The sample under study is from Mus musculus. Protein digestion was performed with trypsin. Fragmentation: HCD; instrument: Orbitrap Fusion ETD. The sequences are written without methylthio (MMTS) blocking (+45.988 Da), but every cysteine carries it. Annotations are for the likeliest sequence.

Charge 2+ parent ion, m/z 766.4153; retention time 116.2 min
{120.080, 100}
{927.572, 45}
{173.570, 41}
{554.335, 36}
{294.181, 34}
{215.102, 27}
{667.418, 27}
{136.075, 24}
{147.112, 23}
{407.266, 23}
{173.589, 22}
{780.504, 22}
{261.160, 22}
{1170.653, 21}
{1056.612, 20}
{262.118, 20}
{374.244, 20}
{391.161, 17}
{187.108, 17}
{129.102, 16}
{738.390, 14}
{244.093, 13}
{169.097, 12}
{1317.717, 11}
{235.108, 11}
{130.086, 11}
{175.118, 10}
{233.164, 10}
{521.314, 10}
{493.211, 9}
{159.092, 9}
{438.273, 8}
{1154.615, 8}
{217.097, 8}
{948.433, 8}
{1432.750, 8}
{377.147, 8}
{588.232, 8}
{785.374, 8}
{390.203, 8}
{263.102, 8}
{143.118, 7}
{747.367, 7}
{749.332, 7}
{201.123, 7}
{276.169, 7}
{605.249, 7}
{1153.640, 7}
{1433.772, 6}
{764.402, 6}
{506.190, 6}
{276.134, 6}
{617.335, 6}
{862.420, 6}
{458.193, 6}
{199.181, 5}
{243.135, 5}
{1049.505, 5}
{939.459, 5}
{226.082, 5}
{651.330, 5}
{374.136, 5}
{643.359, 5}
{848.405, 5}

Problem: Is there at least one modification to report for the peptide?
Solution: No reportable modification.

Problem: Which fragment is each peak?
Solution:
- y(1)+, 147.112
- y(2)+, 294.181
- y(3)+, 407.266
- y(4)+, 554.335
- y(5)+, 667.418
- y(6)+, 780.504
- y(7)+, 927.572
- y(8)+, 1056.612
- y(9)+, 1170.653
- y(10)+, 1317.717
- y(11)+, 1432.750
- b(2)+, 215.102
- b(5)+, 605.249
- y(1)-H2O+, 129.102
- y(1)-NH3+, 130.086
- y(2)-H2O+, 276.169
- y(9)-NH3+, 1153.640
- b(5)-NH3+, 588.232
- a(2)+, 187.108
- int NE-H2O, 226.082
- int FL-CO, 233.164
- int DF-CO, 235.108
- int NE, 244.093
- int FL, 261.160
- int FN, 262.118
- int DF, 263.102
- int FLL, 374.244
- int DFN, 377.147
- int EFL, 390.203
- int FNE, 391.161
- int DFNE, 506.190
- int FLLF, 521.314
- imm(F), 120.080

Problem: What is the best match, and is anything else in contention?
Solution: VDFNEFLLFLFK
Assignment confidence: confident, 99%

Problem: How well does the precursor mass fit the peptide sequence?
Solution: Taking 766.4134 as the calculated m/z, the error equals +2.5 ppm.